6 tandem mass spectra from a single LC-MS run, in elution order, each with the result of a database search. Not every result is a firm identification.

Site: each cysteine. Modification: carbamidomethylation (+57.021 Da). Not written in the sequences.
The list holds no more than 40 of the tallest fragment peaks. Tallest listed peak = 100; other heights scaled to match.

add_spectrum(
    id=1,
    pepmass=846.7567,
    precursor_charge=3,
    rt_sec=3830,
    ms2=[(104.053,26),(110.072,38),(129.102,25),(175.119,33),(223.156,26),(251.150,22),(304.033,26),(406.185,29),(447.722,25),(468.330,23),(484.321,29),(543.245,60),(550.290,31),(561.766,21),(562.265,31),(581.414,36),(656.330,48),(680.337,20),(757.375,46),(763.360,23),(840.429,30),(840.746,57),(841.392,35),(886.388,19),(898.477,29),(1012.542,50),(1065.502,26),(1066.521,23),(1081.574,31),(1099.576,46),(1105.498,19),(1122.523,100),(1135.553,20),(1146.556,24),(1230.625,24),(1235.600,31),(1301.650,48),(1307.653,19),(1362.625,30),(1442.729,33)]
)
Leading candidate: none found

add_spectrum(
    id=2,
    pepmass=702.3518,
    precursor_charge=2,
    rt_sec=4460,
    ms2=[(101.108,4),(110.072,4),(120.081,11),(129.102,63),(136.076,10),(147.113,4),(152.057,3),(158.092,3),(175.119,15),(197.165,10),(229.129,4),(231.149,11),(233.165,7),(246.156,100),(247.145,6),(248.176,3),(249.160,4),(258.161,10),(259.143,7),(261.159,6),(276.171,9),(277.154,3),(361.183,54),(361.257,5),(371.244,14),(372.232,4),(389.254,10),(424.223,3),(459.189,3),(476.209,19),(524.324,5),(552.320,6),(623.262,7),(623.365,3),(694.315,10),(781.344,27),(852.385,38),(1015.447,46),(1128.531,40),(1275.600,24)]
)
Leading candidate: none found

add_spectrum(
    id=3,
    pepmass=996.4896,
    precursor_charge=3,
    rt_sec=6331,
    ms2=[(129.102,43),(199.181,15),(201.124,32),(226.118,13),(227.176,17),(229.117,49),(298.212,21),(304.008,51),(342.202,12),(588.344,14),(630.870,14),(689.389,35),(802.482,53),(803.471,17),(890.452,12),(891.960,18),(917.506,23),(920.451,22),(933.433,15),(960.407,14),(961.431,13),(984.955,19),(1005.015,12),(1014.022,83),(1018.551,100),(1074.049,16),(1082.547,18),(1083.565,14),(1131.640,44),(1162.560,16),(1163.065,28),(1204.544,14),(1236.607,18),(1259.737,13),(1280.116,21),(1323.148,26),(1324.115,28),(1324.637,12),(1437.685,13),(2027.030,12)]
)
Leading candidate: unassigned

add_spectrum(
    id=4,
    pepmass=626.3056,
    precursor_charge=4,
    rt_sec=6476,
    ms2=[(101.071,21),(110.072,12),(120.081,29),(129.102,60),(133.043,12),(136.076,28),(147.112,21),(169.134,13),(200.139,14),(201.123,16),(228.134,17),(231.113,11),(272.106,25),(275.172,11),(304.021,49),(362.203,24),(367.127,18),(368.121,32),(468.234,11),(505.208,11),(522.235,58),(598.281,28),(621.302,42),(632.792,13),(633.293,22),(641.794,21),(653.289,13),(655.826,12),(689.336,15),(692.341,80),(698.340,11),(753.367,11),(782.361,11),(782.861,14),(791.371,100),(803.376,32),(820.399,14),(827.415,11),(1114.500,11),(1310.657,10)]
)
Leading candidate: unassigned

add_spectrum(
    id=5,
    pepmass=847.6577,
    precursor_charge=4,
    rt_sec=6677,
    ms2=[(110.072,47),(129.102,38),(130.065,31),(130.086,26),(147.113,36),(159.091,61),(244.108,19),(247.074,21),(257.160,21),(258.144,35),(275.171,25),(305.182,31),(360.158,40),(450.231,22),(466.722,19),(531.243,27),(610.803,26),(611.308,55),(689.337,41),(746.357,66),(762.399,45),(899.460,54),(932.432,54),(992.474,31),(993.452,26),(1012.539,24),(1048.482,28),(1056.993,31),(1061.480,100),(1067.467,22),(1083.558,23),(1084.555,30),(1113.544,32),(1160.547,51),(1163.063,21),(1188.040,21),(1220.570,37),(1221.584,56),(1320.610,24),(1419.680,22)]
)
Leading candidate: unidentified

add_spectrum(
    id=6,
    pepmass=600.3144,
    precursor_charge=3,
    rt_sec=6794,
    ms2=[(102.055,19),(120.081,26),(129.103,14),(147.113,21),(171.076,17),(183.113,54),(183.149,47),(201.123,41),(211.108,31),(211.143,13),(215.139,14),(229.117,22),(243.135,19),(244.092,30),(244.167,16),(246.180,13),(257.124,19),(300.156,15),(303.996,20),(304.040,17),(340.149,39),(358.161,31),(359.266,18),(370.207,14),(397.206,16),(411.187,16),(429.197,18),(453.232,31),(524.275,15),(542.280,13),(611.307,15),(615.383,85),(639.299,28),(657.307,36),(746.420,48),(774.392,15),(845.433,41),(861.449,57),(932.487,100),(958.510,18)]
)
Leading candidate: TTNRPSSTTDFALFIK
Confidence in the match: 0.50
Peak annotations:
  120.081 immonium F
  129.103 y1-H2O
  147.113 y1

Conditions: The analysed material came from Helicobacter cinaedi CCUG 18818 = ATCC BAA-847. Recorded for this sample: strain: ATCC BAA-847. Digested with trypsin. Tandem mass spectra were obtained on Q Exactive HF.